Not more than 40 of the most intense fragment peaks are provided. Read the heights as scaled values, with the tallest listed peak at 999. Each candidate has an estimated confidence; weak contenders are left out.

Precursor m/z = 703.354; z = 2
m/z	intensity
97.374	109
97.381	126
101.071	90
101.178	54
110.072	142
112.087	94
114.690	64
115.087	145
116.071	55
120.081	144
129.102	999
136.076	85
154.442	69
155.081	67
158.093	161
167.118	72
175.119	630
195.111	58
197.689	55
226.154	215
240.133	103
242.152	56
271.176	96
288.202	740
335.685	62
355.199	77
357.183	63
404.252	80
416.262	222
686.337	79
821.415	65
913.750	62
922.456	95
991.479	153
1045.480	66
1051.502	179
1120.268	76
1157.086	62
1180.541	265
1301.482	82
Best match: PKEETTMVSDLR [99%]
Formula: C58H100N16O22S; Share of listed intensity explained: 44%; Backbone bonds with an ion: 7 of 11; Protein match: Dynein gamma chain, flagellar outer arm (ODA2, Q39575); Residues: 1132-1143; Protein's organism: Chlamydomonas reinhardtii; Specificity: one end was not made by the enzyme; Residues the ladder does not order: P1-K2, M7-D10
Ion assignments: 112.087 (imm R-NH3); 158.093 (y1-NH3); 175.119 (y1); 226.154 (b2); 271.176 (y2-NH3); 288.202 (y2); 355.199 (b3); 686.337 (b6); 821.415 (y7); 922.456 (y8); 1051.502 (y9); 1180.541 (y10)

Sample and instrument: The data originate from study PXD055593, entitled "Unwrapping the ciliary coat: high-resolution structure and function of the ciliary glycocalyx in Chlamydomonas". Organism of origin: Chlamydomonas reinhardtii. Protease used: trypsin. The peptide ions were fragmented by HCD; the mass spectrometer was Q Exactive HF.